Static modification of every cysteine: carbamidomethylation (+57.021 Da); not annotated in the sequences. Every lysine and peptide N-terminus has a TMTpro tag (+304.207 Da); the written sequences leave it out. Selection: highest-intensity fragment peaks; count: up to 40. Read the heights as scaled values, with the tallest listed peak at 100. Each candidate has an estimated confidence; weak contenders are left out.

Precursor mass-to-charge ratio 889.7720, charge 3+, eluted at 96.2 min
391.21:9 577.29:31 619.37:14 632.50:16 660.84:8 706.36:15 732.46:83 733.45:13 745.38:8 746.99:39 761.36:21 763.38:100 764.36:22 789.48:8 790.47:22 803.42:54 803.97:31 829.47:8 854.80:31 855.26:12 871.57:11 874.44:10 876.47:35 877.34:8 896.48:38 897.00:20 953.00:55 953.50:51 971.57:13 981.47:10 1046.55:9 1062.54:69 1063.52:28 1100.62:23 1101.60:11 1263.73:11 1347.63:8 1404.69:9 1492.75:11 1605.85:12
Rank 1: GWALPAAEYGGDIWLGEGETDR
Match probability: 0.99
Also possible: none
Molecular formula: C114[13C]7H176N28[15N]2O38
Cleavages seen: 14 of 21
Order not fixed by the main ion series: G1-A3, G11-D12, G18-E19, T20-R22
Annotation:
391.21 9 y3
577.29 31 y5
619.37 14 b3
632.50 16 b9++
660.84 8 b10++
706.36 15 y6
732.46 83 b4
733.45 13 b4 isotope
745.38 8 y7-H2O
746.99 39 b12++
761.36 21 ?
763.38 100 y7
764.36 22 y7 isotope
789.48 8 ?
790.47 22 ?
803.42 54 b13++
803.97 31 ?
829.47 8 b5
854.80 31 ?
855.26 12 ?
871.57 11 ?
874.44 10 ?
876.47 35 y8
877.34 8 y8 isotope
896.48 38 b14++
897.00 20 ?
953.00 55 b15++
953.50 51 ?
971.57 13 b7
981.47 10 b16++
1046.55 9 ?
1062.54 69 y9
1063.52 28 y9 isotope
1100.62 23 b8
1101.60 11 b8 isotope
1263.73 11 b9
1347.63 8 y12
1404.69 9 y13
1492.75 11 b12
1605.85 12 b13

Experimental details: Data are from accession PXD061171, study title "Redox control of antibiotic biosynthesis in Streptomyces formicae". Origin (species): Streptomyces formicae. Recorded for this sample: material: whole-cell biomass; medium: SFM agar; time: 5 days growth. Protein digestion was performed with trypsin. Instrument = Orbitrap Eclipse; fragmentation = CID. Fragment tolerance: 0.5 m/z.